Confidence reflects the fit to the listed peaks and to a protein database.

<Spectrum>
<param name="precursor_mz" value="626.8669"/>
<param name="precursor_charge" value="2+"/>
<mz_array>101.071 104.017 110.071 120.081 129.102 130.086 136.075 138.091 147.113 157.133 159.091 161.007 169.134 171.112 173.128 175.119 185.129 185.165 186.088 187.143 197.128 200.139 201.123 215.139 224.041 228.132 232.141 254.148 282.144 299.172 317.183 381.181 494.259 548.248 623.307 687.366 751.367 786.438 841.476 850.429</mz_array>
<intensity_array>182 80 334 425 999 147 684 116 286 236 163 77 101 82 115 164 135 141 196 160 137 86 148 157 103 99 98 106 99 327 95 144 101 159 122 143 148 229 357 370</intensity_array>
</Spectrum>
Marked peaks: 101.07 [a1], 129.10 [y1-18], 130.09 [y1-17], 147.11 [y1], 186.09 [b2], 282.14 [b3-17], 299.17 [b3], 841.48 [y8]
Assignment: QGILPDNGVVLK, strong, 90%
Modifications: none | Molecular formula: C56H97N15O17 | Monoisotopic mass: 1251.7187 Da | Error: +0.4 ppm | Explained intensity: 32% | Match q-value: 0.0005 | Protein's organism: Bacillus subtilis | Residues the ladder does not order: Q1-G2, P5-L11

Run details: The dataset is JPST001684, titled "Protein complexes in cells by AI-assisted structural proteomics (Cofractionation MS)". Sample: Bacillus subtilis subsp. subtilis str. 168. Conditions of this sample: strain: 168. For digestion, trypsin was used. Source instrument: Q Exactive.